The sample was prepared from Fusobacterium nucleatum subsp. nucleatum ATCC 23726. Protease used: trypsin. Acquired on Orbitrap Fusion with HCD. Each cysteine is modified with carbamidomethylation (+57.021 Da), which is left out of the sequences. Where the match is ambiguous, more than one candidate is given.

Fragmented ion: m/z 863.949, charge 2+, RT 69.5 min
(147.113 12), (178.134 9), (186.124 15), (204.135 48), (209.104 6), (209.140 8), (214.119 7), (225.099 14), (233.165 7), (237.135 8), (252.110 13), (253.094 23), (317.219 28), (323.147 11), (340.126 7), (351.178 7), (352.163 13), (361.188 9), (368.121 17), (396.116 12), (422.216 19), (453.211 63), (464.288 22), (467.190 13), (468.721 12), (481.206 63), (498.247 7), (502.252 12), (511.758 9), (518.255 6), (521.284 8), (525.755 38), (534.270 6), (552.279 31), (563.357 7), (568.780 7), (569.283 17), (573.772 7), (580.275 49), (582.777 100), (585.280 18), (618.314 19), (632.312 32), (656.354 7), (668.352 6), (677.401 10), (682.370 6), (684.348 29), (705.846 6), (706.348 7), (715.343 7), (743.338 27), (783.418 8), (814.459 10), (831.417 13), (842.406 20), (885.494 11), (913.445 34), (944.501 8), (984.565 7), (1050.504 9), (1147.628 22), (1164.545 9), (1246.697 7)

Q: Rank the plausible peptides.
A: {"IDDHVYVAHNVFIGK": 0.99}

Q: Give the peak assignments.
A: {"147.113": "y1", "186.124": "y2-H2O", "204.135": "y2", "209.104": "AH internal", "209.140": "HV-CO internal", "214.119": "NV internal", "225.099": "DH-CO internal", "237.135": "HV internal", "252.110": "HN internal", "253.094": "DH internal", "317.219": "y3", "323.147": "AHN internal", "351.178": "HNV internal", "352.163": "DHV internal", "361.188": "NVF internal", "368.121": "DDH internal", "422.216": "VAHN internal", "453.211": "a4", "464.288": "y4", "467.190": "DDHV internal", "481.206": "b4", "498.247": "HNVF internal", "525.755": "b9^2", "552.279": "a5", "563.357": "y5", "573.772": "b10-H2O^2", "580.275": "b5", "582.777": "b10^2", "632.312": "b11^2", "677.401": "y6", "705.846": "b12^2", "706.348": "b12^2 iso1", "715.343": "a6", "743.338": "b6", "814.459": "y7", "842.406": "b7", "885.494": "y8", "913.445": "b8", "984.565": "y9", "1050.504": "b9", "1147.628": "y10", "1164.545": "b10", "1246.697": "y11"}

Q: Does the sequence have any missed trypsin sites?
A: The peptide contains none.

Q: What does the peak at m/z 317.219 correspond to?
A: m/z 317.219 represents y3, namely the last 3 residues (IGK), charge 1+.

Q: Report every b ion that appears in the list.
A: b4, b5, b6, b7, b8, b9, b10, b11 and b12.

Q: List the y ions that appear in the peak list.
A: y1, y2, y3, y4, y5, y6, y7, y8, y9, y10 and y11.